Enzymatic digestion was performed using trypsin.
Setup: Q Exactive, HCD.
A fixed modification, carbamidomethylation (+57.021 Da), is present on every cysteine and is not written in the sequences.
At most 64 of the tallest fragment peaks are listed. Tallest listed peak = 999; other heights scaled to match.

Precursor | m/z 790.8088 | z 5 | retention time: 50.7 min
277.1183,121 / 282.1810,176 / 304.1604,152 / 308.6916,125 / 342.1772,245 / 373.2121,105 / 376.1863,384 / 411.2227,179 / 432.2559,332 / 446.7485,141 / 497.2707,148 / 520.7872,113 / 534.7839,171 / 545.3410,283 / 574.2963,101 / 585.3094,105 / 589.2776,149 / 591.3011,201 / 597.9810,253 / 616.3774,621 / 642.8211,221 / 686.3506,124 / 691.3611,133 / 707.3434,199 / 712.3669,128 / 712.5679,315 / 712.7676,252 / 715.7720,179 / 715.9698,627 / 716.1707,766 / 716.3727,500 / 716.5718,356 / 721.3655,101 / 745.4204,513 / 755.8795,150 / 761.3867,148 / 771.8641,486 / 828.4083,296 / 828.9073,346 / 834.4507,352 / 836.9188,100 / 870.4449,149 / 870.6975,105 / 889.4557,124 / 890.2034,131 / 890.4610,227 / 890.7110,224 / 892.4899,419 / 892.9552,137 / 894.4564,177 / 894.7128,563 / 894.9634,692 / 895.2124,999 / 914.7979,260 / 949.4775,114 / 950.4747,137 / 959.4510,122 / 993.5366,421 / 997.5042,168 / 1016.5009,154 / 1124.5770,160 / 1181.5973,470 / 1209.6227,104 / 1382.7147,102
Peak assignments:
y2 +ER 304.1604
y3 +K 432.2559
y4 +L 545.3410
y5 +A 616.3774
y5²⁺ 308.6916
y6 +E 745.4204
y6²⁺ 373.2121
y7 +F 892.4899
y7²⁺ 446.7485
y8 +T 993.5366
y8²⁺ 497.2707
y9 +M 1124.5770
y10 +G 1181.5973
y10²⁺ 591.3011
y12²⁺ +SL 691.3611
y13²⁺ +E 755.8795
y16³⁺ +PLA 597.9810
y31⁵⁺ 715.7720
y33⁵⁺ +LD 761.3867
b3 +FLD 376.1863
b8 949.4775
b10 +FL 1209.6227
b16²⁺ 959.4510
PLA internal 282.1810
PLAE internal 411.2227
PPLHE internal 574.2963
PPLHEF internal 721.3655
y31⁵⁺ isotope 715.9698
y31⁵⁺ 2nd isotope 716.1707
y31⁵⁺ 3rd isotope 716.3727
b8 isotope 950.4747
Possible identities:
* FLDPPLHEFLPHTDEEIKPLAESLGMTFEALKER: probable, 90%
Modifications: none | Chemical formula: C181H277N43O54S | Theoretical neutral mass: 3948.9972 Da | Observed mass: 3949.008 Da | Order not shown by the fragments: L2-D3, P4-E8, F9-L10, P11-E16, I17-K18, P19-A21, S23-L24, E33-R34